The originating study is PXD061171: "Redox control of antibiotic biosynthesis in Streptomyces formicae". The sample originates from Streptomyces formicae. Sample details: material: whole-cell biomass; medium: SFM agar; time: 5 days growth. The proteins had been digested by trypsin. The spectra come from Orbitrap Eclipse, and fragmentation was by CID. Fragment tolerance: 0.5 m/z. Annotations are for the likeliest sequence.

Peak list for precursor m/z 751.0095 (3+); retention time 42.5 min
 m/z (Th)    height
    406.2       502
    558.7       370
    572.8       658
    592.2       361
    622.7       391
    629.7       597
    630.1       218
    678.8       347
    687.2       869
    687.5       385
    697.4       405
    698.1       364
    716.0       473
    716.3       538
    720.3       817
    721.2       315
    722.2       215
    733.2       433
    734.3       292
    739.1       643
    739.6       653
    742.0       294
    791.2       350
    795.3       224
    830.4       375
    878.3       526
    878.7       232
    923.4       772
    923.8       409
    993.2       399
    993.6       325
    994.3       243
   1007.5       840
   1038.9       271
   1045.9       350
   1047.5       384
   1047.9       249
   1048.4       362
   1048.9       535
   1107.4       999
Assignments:
y3+ 406.2
b7++ 572.8
y5+ 592.2
y12++ 622.7
b8++ 630.1
b9++ 687.2
y7+ 720.3
y7+ iso1 721.2
y8+ 791.2
b12++ 795.3
b13++ 830.4
y9+ 878.3
b15++ 923.4
b6+ 1007.5
b17++ 1038.9
y11+ 1107.4
Call: (tmtpro)-VLTC(cam)NDHNDSAGAADC(cam)AR
Reliability: very strong, 99%
Chemical formula: C82[13C]7H144N28[15N]2O34S2
Mass error: -0.5 ppm
Share of listed intensity explained: 47%
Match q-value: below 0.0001
From protein: Putative lipoprotein (KY5_3557, A0A291QAS8)
Protein's organism: Streptomyces formicae
Measured neutral mass: 2250.007 Da